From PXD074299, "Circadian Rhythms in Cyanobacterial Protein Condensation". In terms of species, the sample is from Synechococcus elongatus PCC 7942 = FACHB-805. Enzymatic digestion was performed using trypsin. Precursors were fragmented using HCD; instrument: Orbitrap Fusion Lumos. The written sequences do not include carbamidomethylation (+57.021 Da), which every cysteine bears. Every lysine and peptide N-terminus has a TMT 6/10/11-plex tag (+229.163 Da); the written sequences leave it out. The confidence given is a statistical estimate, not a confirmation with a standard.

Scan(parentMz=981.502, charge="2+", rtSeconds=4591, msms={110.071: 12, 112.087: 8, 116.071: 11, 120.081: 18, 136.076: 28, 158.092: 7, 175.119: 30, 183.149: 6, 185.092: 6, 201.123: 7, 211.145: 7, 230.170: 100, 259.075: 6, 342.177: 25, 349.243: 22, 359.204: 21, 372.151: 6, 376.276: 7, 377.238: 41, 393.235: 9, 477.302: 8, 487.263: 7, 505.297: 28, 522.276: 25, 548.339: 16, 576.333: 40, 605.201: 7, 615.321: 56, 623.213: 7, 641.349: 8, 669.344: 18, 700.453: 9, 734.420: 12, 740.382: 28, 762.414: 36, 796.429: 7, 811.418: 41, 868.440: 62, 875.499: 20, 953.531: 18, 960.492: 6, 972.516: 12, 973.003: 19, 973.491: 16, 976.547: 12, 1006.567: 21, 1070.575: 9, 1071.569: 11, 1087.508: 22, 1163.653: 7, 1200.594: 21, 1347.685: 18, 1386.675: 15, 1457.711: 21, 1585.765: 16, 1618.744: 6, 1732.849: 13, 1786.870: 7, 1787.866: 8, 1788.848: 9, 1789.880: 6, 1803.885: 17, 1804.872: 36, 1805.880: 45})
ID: FQAWLTQQDQQPSR
Confidence in the match: very strong
Could also be: none
PTMs: only the fixed ones | Elemental formula: C84[13C]4H133N24[15N]O26 | Monoisotopic mass: 1960.9958 Da | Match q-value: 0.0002 | Observed mass: 1960.989 Da | Order taken from the database: Q7-D9, P12-S13
Assignments:
y1+ 175.119
y3+ 359.204
y4+ 487.263
y5+ 615.321
y9+ 1087.508
y10+ 1200.594
y11+ 1386.675
y12+ 1457.711
y13+ 1585.765
b1+ 377.238
b2+ 505.297
b3+ 576.333
b4+ 762.414
b5+ 875.499
b6+ 976.547
b9+ 1347.685
y1-NH3+ 158.092
y3-NH3+ 342.177
a1+ 349.243
a2+ 477.302
a3+ 548.339
a4+ 734.420
internal-PS 185.092
internal-QQD 372.151
imm. R-NH3 112.087
imm. F 120.081
intact tag 230.170